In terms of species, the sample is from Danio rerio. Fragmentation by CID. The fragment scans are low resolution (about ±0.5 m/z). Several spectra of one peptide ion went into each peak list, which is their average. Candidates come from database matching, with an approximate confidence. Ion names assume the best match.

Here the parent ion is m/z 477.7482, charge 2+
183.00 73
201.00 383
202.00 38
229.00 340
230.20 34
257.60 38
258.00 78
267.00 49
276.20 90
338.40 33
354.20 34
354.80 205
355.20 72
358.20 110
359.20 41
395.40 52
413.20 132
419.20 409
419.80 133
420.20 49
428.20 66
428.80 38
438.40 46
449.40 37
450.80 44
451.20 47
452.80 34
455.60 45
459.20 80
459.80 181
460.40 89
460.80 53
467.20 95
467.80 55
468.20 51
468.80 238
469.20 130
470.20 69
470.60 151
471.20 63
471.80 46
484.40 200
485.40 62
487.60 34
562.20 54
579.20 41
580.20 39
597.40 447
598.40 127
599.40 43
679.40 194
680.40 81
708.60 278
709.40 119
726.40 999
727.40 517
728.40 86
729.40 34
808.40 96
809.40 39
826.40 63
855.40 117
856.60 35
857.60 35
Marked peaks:
ion	m/z
a2	201.00
b2	229.00
y2	276.20
y6-H2O^2	354.80
b3	358.20
y3	413.20
y7-H2O^2	419.20
y7^2	428.20
y4-NH3	467.20
prec-H2O^2	468.80
y4	484.40
y4 M+1	485.40
y5	597.40
y5 M+1	598.40
b6	679.40
b6 M+1	680.40
y6	726.40
y6 M+1	727.40
b7	808.40
b7 M+1	809.40
y7	855.40
y7 M+1	856.60
Assignment: VEELAHEK (confidence 99%)
Theoretical neutral mass: 953.4818 Da
Bonds covered: 7 of 7
Order not shown by the fragments: none